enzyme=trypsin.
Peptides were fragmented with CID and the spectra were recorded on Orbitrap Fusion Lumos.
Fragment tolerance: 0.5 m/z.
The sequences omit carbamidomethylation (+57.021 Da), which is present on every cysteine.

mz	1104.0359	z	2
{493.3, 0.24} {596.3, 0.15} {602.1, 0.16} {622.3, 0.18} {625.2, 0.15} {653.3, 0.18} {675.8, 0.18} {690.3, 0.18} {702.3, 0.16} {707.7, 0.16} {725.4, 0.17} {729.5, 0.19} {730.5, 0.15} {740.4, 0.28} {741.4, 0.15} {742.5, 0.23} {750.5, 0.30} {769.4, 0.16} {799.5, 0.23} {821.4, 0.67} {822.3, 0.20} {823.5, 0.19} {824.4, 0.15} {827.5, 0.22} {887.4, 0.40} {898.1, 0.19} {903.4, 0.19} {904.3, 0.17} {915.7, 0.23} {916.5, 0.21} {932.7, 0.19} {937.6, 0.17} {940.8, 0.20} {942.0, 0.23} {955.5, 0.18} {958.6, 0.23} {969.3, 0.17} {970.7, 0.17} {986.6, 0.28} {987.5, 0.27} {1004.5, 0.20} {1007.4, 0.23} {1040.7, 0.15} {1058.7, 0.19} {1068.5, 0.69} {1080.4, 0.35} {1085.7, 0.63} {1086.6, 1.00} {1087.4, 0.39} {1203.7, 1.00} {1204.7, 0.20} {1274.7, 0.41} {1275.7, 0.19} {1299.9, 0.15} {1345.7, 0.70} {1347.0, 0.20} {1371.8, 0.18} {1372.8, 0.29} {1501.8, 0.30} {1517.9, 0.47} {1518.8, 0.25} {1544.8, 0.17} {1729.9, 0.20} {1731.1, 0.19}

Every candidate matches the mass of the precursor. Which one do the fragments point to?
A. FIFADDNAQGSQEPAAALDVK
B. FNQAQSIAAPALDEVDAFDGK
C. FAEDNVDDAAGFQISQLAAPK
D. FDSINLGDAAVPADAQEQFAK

Final answer: D, FDSINLGDAAVPADAQEQFAK.

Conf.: almost certain
Fragment matches: 1086.6 [b11-NH3 or y10-H2O], 1203.7 [y11], 1345.7 [y13], 821.4 [y7], 1085.7 [b11-H2O], 1517.9 [y15], 1274.7 [y12], 750.5 [y6], 986.6 [b10-H2O], 1518.8 [y15+i], 493.3 [y4], 1007.4 [y9], 1004.5 [b10], 1204.7 [y11+i], 822.3 [y7+i], 1275.7 [y12+i], 729.5 [b7-H2O], 622.3 [y5], 690.3 [b6]